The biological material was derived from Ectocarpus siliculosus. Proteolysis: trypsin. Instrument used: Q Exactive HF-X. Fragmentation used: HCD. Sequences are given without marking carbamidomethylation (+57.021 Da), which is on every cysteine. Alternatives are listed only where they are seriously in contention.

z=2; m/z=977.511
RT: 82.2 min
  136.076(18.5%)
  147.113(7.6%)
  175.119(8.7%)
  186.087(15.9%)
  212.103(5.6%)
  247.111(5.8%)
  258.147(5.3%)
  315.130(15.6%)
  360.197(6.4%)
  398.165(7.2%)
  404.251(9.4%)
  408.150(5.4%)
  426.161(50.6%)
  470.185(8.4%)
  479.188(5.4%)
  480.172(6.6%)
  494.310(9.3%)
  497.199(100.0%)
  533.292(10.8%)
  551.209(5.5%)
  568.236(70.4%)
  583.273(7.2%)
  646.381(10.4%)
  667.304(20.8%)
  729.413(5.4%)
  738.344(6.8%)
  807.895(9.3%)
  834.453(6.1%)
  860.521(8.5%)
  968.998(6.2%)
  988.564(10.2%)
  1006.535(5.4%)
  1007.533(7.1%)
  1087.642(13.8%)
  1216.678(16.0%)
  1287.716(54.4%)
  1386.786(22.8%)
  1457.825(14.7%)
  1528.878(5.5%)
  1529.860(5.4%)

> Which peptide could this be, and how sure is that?
[Gln->pyro-Glu]-QEGQAAVAEVQTLLEKEK (99%)

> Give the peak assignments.
b5 497.199 | b6 568.236 | y11 1287.716 | b4 426.161 | y12 1386.786 | b7 667.304 | y10 1216.678 | internal-GQ 186.087 | internal-EGQ 315.130 | y13 1457.825 | y9 1087.642 | y4 533.292 | y5 646.381 | y8 988.564 | y3 404.251 | y1 147.113 | a4 398.165 | b8 738.344 | b5-NH3 480.172 | parent-NH3(2+) 968.998 | b6-NH3 551.209 | b4-H2O 408.150 | y13(2+) 729.413 | b5-H2O 479.188 | y2-H2O 258.147

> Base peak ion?
Identity of m/z 497.199: b5 - the first 5 residues (QEGQA), charge 1+.

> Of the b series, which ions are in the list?
b4, b5, b6, b7 and b8.

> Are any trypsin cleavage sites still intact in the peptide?
The count is 1, after K16.